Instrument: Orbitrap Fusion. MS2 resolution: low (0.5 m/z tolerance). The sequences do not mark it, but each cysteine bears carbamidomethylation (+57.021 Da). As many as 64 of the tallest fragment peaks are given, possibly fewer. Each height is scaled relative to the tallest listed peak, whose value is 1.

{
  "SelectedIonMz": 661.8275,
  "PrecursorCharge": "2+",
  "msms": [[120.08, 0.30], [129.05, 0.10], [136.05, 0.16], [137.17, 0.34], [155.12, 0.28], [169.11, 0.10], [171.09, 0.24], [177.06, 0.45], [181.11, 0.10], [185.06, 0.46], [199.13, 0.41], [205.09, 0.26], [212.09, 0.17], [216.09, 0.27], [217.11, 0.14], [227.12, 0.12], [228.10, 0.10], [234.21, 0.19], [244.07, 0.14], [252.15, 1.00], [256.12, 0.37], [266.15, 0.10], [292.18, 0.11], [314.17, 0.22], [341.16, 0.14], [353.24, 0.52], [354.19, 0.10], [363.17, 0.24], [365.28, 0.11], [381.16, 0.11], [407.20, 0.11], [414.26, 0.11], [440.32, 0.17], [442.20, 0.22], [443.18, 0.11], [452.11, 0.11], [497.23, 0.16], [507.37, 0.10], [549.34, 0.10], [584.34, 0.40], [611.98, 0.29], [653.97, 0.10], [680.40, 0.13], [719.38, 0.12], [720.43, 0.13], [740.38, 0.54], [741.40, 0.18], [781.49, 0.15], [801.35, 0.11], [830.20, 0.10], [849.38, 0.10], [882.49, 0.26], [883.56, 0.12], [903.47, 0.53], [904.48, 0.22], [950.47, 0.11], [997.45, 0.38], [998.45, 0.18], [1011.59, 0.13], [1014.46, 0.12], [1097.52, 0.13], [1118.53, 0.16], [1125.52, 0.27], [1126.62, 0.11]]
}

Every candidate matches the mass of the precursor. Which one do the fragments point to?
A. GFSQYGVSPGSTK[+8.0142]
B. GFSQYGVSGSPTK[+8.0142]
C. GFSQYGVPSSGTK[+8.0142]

Final answer: B, GFSQYGVSGSPTK[+8.0142]. The matched b and y ions number 10 for A, 13 for B and 9 for C.

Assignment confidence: 0.99
Interpreted peaks:
y8	740.38
y9	903.47
y3	353.24
a2	177.06
y6	584.34
y2	256.12
y1-H2O	137.17
imm F	120.08
y1	155.12
b2	205.09
y9 iso1	904.48
y8 iso1	741.40
y4	440.32
y5	497.23
y11	1118.53
imm Y	136.05
y10-NH3	1014.46
b3	292.18
y3 iso1	354.19